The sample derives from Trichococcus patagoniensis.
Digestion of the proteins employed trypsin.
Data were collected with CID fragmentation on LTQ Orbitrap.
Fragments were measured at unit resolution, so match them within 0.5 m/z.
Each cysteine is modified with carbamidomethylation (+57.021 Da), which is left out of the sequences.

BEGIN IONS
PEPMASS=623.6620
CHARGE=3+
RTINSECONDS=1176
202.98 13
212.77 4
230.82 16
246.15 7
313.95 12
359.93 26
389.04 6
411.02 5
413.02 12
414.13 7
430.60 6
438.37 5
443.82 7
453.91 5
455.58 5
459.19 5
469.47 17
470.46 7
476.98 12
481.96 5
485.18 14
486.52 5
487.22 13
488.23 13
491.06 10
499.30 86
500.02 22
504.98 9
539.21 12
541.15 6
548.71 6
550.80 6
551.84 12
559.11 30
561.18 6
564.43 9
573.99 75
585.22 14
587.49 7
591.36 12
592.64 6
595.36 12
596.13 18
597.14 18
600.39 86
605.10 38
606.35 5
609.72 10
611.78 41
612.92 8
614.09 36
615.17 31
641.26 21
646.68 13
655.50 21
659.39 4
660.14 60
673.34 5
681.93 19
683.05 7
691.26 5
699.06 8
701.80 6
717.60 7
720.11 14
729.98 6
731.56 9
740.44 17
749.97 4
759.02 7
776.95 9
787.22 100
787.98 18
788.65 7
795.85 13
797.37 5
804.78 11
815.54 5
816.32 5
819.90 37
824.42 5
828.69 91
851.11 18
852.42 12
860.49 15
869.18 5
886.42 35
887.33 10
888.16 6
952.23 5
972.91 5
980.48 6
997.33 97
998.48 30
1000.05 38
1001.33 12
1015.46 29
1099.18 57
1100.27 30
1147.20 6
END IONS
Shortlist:
  IVTCHIGNGGSITAVQGGK | 0.99
PTMs: only the fixed ones | Elemental formula: C78H133N25O26S | Mass error: +3.6 ppm | Intensity explained: 20% | From protein: Acetate kinase (ackA, A0A2T5IR71) | Precursor neutral mass: 1867.964 Da | Order not fixed by the main ion series: I1-V2, C4-G9, G17-K19
Interpreted peaks:
- 389.04: y4
- 559.11: y6
- 660.14: y7
- 860.49: y9
- 430.60: y9++
- 459.19: y10++
- 828.69: y17++
- 313.95: b3
- 952.23: b9
- 476.98: b9++
- 504.98: b10++
- 548.71: b11++
- 605.10: b12++
- 691.26: b14++
- 804.78: b16++
- 541.15: y6-H2O
- 596.13: b12-H2O++
- 646.68: b13-H2O++
- 795.85: b16-H2O++